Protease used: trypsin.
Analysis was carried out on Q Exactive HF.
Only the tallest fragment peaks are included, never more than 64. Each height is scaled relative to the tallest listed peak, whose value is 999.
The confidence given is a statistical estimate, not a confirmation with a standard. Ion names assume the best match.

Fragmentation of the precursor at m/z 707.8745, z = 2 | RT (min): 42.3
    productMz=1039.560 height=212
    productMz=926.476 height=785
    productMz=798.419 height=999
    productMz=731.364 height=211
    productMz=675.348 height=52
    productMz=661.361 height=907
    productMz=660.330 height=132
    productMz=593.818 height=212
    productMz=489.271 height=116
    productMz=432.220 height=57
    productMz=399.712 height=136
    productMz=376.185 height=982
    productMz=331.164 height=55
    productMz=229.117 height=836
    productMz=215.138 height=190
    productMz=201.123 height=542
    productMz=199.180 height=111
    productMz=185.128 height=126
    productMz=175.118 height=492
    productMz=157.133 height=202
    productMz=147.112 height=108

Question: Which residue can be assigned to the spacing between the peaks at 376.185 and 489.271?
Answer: It works out to 113.086, which fits leucine or isoleucine (L/I) (residue mass 113.084).

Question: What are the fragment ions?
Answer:
| m/z | ion |
|---|---|
| 175.118 | y1 |
| 661.361 | y6 |
| 798.419 | y7 |
| 399.712 | y7(2+) |
| 926.476 | y8 |
| 1039.560 | y9 |
| 593.818 | y10(2+) |
| 229.117 | b2 |
| 376.185 | b3 |
| 489.271 | b4 |
| 201.123 | a2 |
| 215.138 | int(LT) |

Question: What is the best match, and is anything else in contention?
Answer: {"DLFIQHGLTTNR": "near certain"}